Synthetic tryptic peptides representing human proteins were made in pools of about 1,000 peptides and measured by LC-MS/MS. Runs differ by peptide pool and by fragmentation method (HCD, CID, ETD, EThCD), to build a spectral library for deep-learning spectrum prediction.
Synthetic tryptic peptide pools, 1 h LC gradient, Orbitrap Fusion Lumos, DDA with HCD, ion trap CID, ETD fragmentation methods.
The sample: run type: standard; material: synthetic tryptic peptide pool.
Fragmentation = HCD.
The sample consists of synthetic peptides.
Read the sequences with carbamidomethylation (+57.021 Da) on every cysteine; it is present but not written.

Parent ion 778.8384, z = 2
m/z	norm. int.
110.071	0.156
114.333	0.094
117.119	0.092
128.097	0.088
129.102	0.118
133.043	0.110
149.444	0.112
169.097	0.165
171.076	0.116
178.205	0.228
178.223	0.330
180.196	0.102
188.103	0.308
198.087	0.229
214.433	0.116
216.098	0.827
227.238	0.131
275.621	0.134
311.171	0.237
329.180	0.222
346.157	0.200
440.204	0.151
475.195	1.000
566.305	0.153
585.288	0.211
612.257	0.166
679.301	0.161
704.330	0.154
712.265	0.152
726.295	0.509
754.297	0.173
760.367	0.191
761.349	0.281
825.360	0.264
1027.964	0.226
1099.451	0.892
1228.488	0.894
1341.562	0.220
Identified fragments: 110.071 [Imm-H]; 133.043 [Imm-C(cam)]; 188.103 [a2]; 198.087 [b2-H2O]; 216.098 [b2]; 311.171 [b3-H2O]; 329.180 [b3]; 475.195 [y4]; 612.257 [y5]; 726.295 [y6]; 825.360 [y7]; 1099.451 [y9]; 1228.488 [y10]; 1341.562 [y11]
Possible peptides:
1. NTLENCVNHPCQA | high
Theoretical neutral mass: 1555.6508 Da
Precursor mass error: +7.4 ppm
Bonds covered: 7 of 12
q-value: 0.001
Measured neutral mass: 1555.662 Da
Termini: one end was not made by the enzyme
Stretches of unproven order: N1-T2, N5-C6, P10-A13